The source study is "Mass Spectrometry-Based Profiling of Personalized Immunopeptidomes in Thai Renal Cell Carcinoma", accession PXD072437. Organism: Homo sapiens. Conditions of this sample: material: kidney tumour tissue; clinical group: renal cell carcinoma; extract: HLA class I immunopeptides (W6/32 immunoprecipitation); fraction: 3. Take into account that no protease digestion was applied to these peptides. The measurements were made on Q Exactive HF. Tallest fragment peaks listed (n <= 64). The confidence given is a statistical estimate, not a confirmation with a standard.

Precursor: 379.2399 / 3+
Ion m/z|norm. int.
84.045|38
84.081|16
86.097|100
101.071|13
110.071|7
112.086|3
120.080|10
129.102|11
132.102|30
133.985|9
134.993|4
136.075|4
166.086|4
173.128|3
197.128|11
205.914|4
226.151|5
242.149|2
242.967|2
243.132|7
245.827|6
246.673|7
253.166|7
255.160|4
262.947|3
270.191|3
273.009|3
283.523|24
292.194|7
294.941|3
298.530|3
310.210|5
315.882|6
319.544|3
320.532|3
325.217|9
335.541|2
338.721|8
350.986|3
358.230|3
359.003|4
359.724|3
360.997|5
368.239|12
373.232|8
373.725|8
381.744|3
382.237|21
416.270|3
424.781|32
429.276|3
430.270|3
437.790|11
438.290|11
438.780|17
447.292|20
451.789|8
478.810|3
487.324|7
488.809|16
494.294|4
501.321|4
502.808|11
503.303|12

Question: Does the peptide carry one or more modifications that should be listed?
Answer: No, nothing to report.

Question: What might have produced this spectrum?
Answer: LRLHRSLQL
Certainty: 99%

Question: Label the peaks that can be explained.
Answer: imm L/I = 86.10; imm Q-NH3 = 84.05; y1+ = 132.10; b6++ = 382.24; b7++ = 438.78; imm Q = 101.07; b4-NH3+ = 503.30; b8++ = 502.81; prec-H2O+++ = 373.23; b6-NH3++ = 373.73; b5++ = 338.72; imm H = 110.07; y2-NH3+ = 243.13; b2-NH3+ = 253.17; b8-NH3++ = 494.29; b2+ = 270.19; imm R-NH3 = 112.09; b7-NH3++ = 430.27; y2-H2O+ = 242.15